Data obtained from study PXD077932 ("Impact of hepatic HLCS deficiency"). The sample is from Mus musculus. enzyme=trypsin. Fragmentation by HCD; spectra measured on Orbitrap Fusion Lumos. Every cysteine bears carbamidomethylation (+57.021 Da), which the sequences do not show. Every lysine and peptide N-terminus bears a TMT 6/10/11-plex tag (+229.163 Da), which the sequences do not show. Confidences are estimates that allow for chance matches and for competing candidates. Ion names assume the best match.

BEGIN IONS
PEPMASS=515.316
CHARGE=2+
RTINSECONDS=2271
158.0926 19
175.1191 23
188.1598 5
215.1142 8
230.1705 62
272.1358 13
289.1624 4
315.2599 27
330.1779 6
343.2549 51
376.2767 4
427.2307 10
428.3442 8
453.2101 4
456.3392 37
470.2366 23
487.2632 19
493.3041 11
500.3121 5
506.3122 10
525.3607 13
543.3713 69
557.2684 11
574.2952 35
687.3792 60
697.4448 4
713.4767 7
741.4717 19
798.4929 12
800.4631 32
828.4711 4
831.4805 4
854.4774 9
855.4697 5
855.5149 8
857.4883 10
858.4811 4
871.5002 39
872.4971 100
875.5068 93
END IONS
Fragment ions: 175.1191 -> y1; 289.1624 -> y3; 487.2632 -> y5; 574.2952 -> y6; 687.3792 -> y7; 343.2549 -> b1; 456.3392 -> b2; 543.3713 -> b3; 741.4717 -> b5; 798.4929 -> b6; 855.5149 -> b7; 158.0926 -> y1-NH3; 215.1142 -> y2-NH3; 272.1358 -> y3-NH3; 470.2366 -> y5-NH3; 557.2684 -> y6-NH3; 525.3607 -> b3-H2O; 315.2599 -> a1; 428.3442 -> a2; 713.4767 -> a5; 506.3122 -> precursor-H2O++; 230.1705 -> whole tag
Top hit: LISPTGGR
Estimated confidence: very high, 99%
Molecular formula: C42[13C]4H81N12[15N]O13; Theoretical neutral mass: 1028.6181 Da; Bond coverage: 6 of 7; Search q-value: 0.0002; Source protein: Protein transport protein Sec24A (Sec24a, Q3U2P1); Neutral mass: 1028.617 Da; Residues whose order the peaks leave open: P4-T5